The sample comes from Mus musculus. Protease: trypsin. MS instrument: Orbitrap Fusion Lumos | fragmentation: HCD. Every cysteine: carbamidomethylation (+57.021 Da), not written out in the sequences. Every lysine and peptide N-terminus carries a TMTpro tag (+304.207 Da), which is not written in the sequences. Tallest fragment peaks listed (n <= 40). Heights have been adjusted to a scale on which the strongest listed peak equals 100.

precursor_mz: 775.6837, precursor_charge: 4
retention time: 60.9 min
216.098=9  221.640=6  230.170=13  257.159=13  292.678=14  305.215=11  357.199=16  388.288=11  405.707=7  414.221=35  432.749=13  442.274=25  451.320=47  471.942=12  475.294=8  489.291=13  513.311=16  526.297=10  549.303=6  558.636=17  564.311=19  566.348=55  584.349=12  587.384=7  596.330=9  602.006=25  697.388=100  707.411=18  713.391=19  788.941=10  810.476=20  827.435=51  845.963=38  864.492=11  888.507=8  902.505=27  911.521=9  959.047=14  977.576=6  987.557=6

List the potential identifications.
#1 HAAENPGKYNILGTNTIMDK, 99%

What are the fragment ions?
y1 451.320 | y2 566.348 | y3 697.388 | y4 810.476 | y5 911.521 | b1 442.274 | b1(2+) 221.640 | b2 513.311 | b2(2+) 257.159 | b3 584.349 | b3(2+) 292.678 | b4 713.391 | b4(2+) 357.199 | b5 827.435 | b5(2+) 414.221 | b8(2+) 707.411 | b8(3+) 471.942 | b9(2+) 788.941 | b9(3+) 526.297 | b10(2+) 845.963 | b10(3+) 564.311 | b11(2+) 902.505 | b11(3+) 602.006 | b12(2+) 959.047 | b13(2+) 987.557 | b5-17(2+) 405.707 | internal TN 216.098 | internal PGK 587.384 | internal PGKYN 864.492 | internal PGKYNI 977.576 | tag ion 305.215

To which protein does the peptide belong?
Heterogeneous nuclear ribonucleoprotein U (Hnrnpu, Q8VEK3), residues 493 to 512.